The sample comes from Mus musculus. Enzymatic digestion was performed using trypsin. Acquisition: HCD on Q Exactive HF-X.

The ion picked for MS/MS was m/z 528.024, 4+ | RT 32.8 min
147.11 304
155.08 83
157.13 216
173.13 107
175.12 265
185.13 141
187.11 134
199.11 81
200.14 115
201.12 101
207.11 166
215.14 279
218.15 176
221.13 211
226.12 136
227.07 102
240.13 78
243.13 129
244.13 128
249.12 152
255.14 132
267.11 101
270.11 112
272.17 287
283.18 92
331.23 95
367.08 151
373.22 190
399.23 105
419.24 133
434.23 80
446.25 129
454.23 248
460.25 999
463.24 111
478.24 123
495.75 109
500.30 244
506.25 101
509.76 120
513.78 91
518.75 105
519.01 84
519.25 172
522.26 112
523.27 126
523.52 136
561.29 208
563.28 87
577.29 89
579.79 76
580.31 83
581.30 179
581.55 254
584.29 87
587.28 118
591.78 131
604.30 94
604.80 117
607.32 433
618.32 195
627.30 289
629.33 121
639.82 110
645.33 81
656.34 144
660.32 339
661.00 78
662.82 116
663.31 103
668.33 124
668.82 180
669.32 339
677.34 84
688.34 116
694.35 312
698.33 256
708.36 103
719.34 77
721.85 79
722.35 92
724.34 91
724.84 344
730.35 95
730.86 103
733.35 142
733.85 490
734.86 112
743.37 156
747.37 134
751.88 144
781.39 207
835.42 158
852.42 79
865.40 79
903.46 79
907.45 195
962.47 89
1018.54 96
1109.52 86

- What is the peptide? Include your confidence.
  1. KDVQEFRKPEASSFSTPR (prob. 99%)

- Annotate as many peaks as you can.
  175.12 y1, 226.12 b2-H2O, 244.13 b2, 255.14 y2-NH3, 272.17 y2, 373.22 y3, 454.23 b4-NH3, 460.25 y4, 523.52 precursor-H2O^4+, 607.32 y5, 629.33 b10^2+, 656.34 b11-NH3^2+, 661.00 y17^3+, 677.34 y6-NH3, 694.35 y6, 708.36 b12^2+, 730.35 b6-NH3, 743.37 b13-NH3^2+, 747.37 b6, 751.88 b13^2+, 781.39 y7, 852.42 y8, 903.46 b7

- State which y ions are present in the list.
  y1, y2, y3, y4, y5, y6, y7, y8 and y17.

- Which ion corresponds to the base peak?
  The signal at m/z 460.25 corresponds to y4, namely the last 4 residues (STPR), charge 1+.

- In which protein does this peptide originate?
  Ribosomal L1 domain-containing protein 1 (Rsl1d1, Q8BVY0), residues 414 to 431.

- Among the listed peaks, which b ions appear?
  b2, b6, b7, b10, b12 and b13.